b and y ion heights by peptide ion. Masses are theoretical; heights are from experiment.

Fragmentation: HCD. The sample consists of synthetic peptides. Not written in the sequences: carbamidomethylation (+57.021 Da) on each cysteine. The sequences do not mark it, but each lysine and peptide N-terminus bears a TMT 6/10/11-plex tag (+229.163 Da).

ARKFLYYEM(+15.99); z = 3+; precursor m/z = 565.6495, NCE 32
[765.448,1.00] b8^2
[619.395,0.50] b6^2
[700.926,0.48] b7^2
[166.053,0.37] y1
[537.863,0.17] b5^2
[481.321,0.06] b4^2
[295.096,0.05] y2
[458.159,0.03] y3

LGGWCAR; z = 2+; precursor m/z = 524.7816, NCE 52
[175.119,1.00] y1
[457.297,0.81] b3
[400.276,0.39] b2
[343.254,0.31] b1
[246.156,0.20] y2
[706.309,0.12] y6
[643.377,0.11] b4
[406.187,0.10] y3
[649.287,0.04] y5
[803.407,0.03] b5
[592.266,0.02] y4

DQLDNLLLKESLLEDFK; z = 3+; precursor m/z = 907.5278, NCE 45
[345.197,1.00] b1
[523.344,0.33] y2
[815.410,0.27] b5
[376.276,0.25] y1
[701.367,0.22] b4
[473.256,0.20] b2
[928.494,0.15] b6
[1041.578,0.12] b7
[638.371,0.09] y3
[880.498,0.07] y5
[767.414,0.06] y4
[586.340,0.05] b3
[1080.614,0.05] y7
[1154.662,0.04] b8
[1209.656,0.04] y8
[993.582,0.03] y6
[783.961,0.02] y9^2
[820.985,0.02] b10^2
[864.501,0.02] b11^2

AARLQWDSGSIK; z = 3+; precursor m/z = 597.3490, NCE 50
[376.276,1.00] y1
[301.207,0.90] b1
[372.244,0.71] b2
[264.676,0.36] b3^2
[641.430,0.33] b4
[535.801,0.31] b7^2
[489.360,0.24] y2
[720.445,0.24] y5
[528.346,0.19] b3
[1070.594,0.19] b7
[633.413,0.17] y4
[576.392,0.14] y3
[769.488,0.12] b5
[835.472,0.10] y6
[385.248,0.07] b5^2
[579.317,0.07] b8^2
[478.287,0.05] b6^2
[607.828,0.05] b9^2
[1214.648,0.05] b9
[321.218,0.02] b4^2
[1157.626,0.02] b8

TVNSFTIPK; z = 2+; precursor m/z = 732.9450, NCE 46
[473.328,1.00] y2
[331.218,0.83] b1
[544.329,0.46] b3
[631.361,0.44] b4
[430.286,0.33] b2
[376.276,0.32] y1
[778.430,0.29] b5
[879.477,0.14] b6
[586.413,0.03] y3
[992.561,0.01] b7